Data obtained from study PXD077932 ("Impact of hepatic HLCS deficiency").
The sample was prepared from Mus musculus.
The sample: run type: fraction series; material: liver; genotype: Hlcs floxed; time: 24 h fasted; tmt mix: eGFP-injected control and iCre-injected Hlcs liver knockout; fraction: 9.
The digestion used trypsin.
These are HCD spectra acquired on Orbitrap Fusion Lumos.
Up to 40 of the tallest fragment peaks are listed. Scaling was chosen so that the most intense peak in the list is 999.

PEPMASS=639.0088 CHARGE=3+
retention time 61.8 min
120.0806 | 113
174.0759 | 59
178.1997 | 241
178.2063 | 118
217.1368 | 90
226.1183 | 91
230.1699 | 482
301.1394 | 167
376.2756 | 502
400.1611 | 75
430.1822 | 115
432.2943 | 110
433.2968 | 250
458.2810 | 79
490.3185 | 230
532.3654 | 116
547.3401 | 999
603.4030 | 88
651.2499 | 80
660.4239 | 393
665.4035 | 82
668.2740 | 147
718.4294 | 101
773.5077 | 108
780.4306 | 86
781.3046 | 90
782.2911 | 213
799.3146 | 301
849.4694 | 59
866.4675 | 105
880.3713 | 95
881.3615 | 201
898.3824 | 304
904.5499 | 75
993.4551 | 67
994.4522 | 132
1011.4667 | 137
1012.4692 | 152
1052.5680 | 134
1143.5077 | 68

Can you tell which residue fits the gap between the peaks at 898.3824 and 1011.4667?
Here the gap is 113.0843, a match for leucine or isoleucine (L/I) with its residue mass of 113.0841.

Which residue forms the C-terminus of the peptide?
K = lysine.

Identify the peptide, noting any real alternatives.
QHSNSNMVIMLIGNK[+229.1629] [high]

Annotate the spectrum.
230.1699 intact tag
376.2756 y1
400.1611 b7^2
490.3185 y2
547.3401 y3
651.2499 b6-NH3
660.4239 y4
668.2740 b6
773.5077 y5
781.3046 b7-H2O
782.2911 b7-NH3
799.3146 b7
880.3713 b8-H2O
881.3615 b8-NH3
898.3824 b8
904.5499 y6
993.4551 b9-H2O
1011.4667 b9
1012.4692 b9 M+1